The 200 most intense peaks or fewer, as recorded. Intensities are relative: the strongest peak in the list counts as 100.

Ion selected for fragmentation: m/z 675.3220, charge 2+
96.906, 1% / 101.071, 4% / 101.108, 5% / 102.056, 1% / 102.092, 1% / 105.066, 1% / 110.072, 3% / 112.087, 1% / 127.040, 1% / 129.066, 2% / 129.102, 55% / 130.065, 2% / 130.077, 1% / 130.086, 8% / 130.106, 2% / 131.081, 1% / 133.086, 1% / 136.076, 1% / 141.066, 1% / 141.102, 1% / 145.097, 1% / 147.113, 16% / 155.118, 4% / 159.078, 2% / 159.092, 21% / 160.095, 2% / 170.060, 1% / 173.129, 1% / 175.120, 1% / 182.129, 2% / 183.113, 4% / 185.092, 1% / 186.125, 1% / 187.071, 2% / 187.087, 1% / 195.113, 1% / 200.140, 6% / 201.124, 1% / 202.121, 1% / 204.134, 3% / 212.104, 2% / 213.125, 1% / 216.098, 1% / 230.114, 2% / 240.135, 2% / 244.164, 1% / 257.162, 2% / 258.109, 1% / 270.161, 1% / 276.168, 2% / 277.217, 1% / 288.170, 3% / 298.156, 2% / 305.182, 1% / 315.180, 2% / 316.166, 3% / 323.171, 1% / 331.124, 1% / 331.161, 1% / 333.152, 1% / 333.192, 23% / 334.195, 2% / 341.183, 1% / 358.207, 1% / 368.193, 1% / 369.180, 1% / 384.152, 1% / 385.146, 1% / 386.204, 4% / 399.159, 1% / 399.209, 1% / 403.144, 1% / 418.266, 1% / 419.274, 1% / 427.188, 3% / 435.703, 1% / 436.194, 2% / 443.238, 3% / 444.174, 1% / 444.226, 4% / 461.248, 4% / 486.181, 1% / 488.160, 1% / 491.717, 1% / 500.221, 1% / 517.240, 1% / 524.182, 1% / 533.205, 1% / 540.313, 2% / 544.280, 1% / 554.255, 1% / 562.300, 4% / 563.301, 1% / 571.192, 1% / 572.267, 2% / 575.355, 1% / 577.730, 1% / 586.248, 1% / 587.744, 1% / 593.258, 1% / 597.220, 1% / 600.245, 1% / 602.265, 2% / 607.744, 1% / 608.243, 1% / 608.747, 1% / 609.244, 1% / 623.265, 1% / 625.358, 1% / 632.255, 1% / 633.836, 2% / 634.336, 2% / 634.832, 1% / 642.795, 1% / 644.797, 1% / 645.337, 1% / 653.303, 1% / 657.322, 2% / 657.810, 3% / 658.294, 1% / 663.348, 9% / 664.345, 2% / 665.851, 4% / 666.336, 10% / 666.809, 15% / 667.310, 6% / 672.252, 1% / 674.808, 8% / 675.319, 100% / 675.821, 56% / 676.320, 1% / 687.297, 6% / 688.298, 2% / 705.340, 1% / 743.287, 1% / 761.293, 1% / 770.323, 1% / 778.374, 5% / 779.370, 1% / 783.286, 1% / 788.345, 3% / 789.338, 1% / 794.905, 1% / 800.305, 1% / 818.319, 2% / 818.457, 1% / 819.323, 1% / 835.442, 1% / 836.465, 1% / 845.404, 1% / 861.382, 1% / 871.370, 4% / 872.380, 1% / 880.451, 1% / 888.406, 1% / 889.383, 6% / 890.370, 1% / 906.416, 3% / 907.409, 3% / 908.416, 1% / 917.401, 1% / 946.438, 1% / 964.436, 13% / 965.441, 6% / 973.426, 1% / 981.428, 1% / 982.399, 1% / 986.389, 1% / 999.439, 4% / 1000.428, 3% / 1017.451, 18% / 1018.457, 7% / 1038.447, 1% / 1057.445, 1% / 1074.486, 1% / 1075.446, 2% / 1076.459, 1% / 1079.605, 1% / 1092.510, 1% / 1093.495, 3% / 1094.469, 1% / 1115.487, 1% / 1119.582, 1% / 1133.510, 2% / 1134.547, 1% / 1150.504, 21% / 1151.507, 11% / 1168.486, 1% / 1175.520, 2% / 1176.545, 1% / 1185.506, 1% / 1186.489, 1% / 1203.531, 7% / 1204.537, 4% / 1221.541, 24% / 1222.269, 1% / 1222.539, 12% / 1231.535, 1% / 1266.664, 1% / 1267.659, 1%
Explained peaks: 675.319 is precursor++ | 675.821 is precursor++ isotope | 129.102 is y1-H2O | 1221.541 is y11 | 333.192 is y2 | 159.092 is imm W | 1150.504 is y10 | 1017.451 is b10 | 147.113 is y1 | 666.809 is precursor-NH3++ | 964.436 is y8 | 1222.539 is y11 isotope | 1151.507 is y10 isotope | 663.348 is y5 | 130.086 is y1-NH3 | 1018.457 is b10 isotope | 1203.531 is b11 | 687.297 is b7 | 200.140 is b2 | 889.383 is b9 | 667.310 is precursor-NH3++ isotope | 965.441 is y8 isotope | 101.108 is a1 | 778.374 is y6 | 461.248 is y3 | 562.300 is y4 | 444.226 is y3-NH3 | 386.204 is b4 | 999.439 is b10-H2O | 1204.537 is b11 isotope | 101.071 is imm Q | 183.113 is b2-NH3 | 316.166 is y2-NH3 | 907.409 is y7 | 443.238 is y3-H2O | 1000.428 is b10-NH3 | 788.345 is b8 | 182.129 is b2-H2O | 688.298 is b7 isotope | 334.195 is y2 isotope | 230.114 is int(TQ) | 240.135 is b3-NH3 | 572.267 is b6 | 436.194 is b9-H2O++ | 664.345 is y5 isotope | 187.071 is int(GE) | 257.162 is b3 | 602.265 is b11++ | 129.066 is int(AG) | 212.104 is int(TQ-H2O) | 159.078 is int(GE-CO) | 160.095 is imm W isotope | 315.180 is y2-H2O | 500.221 is b10-H2O++ | 102.056 is imm E | 368.193 is b4-H2O | 331.161 is int(TTQ) | 517.240 is int(TTQW) | 258.109 is int(AGE) | 563.301 is y4 isotope | 369.180 is b4-NH3 | 645.337 is y5-H2O | 676.320 is precursor++ 2nd isotope | 202.121 is int(TQ-CO) | 403.144 is int(GEDT) | 908.416 is y7 isotope | 554.255 is b6-H2O | 946.438 is y8-H2O | 593.258 is b11-H2O++ | 358.207 is a4
Top candidate: KAGEGEDTTQWK (99%)
PTMs: none
Molecular formula: C57H88N16O22
Share of listed intensity explained: 79%
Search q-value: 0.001
Protein: LD07162p (vig, Q9V426)
Residues: 316-327
Precursor neutral mass: 1348.629 Da

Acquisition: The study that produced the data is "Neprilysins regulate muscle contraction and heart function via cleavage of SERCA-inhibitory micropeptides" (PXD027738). The sample comes from Drosophila melanogaster. Conditions of this sample: material: third instar larvae; genotype: mef2-Gal4 > UAS-Nep4A::roGFP (muscle overexpression of GFP-tagged Nep4); treatment: bait: Nep4A::roGFP; extract: anti-GFP pull-down, on-bead tryptic digest. Proteins were digested with trypsin. Source instrument: Q Exactive.